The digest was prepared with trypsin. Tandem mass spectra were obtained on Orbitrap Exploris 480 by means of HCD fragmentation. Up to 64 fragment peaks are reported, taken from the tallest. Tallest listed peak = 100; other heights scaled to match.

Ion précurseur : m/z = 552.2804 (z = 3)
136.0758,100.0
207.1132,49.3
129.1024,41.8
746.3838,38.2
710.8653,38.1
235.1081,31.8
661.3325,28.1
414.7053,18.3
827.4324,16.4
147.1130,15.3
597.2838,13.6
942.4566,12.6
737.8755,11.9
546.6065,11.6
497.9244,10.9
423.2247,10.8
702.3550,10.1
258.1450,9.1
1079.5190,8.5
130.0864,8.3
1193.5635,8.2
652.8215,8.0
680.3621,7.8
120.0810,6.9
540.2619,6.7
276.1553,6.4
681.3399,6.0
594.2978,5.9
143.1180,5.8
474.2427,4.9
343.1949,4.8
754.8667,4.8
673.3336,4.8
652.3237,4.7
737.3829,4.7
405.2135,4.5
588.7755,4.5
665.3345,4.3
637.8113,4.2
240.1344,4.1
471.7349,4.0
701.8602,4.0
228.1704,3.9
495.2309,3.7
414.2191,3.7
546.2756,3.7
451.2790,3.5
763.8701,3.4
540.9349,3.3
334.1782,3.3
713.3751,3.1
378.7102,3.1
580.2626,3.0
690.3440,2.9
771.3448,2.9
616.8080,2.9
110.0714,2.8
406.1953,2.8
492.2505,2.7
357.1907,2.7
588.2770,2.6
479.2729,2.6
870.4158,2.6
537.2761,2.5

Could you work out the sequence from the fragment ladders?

The neutral mass calculated from the precursor m/z 552.2804 and charge 3+ is 1653.819 Da.

y ions read from the C-terminal end; the starting point is water plus a proton (19.018):
y1 147.1130: +128.0952 = K
y2 276.1553: +129.0423 = E
y3 423.2247: +147.0694 = F
y5 680.3621: +257.1374 = perhaps E + K, or R + T (order unknown)
y6 827.4324: +147.0703 = F
y7 942.4566: +115.0242 = D
y8 1079.5190: +137.0624 = H
y9 1193.5635: +114.0445 = N
Remaining mass between the last y ion and MH+: 461.26 = a stretch that the mass alone does not identify

From the N-terminus, the b series, with one proton (1.007) as its origin:
b2 235.1081: +234.1008 = perhaps A + Y, or F + S, or H + P (order unknown)
b3 334.1782: +99.0701 = V
b ion 713.3751: +379.1969 = a stretch that the mass alone does not identify

The complement of y 1193.5635 lies 128.09 from b 334.1782: K

Sequence with mass gaps: <234.1008>VKNHDF<257.1374>FEK.

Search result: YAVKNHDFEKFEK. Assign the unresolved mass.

YA accounts for the 234.1008 gap (calc. 234.100).
EK accounts for the 257.1374 gap (calc. 257.138).
Calculated mass 1653.815 Da; observed 1653.819 Da.

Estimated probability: 99%
Ions assigned: imm. Y (136.0758); a2 (207.1132); y1-18 (129.1024); y12^2 (746.3838); y11^2 (710.8653); b2 (235.1081); y10^2 (661.3325); b7^2 (414.7053); y6 (827.4324); y1 (147.1130); y9^2 (597.2838); y7 (942.4566); y12-17^2 (737.8755); parent-17^3 (546.6065); y12^3 (497.9244); y3 (423.2247); y11-17^2 (702.3550); y2-18 (258.1450); y8 (1079.5190); y1-17 (130.0864); y9 (1193.5635); y10-17^2 (652.8215); y5 (680.3621); imm. F (120.0810); y8^2 (540.2619); y2 (276.1553); b11-18^2 (681.3399); y11^3 (474.2427); b12^2 (754.8667); y10-18^2 (652.3237); y12-18^2 (737.3829); y3-18 (405.2135); y9-17^2 (588.7755); y7^2 (471.7349); y11-18^2 (701.8602); VK internal (228.1704); KNHD internal (495.2309); y6^2 (414.2191); parent-18^3 (546.2756); b3 (334.1782); b6 (713.3751); b11^2 (690.3440); b10^2 (616.8080); imm. H (110.0714); y3-17 (406.1953); b6^2 (357.1907); y9-18^2 (588.2770); VKNH internal (479.2729)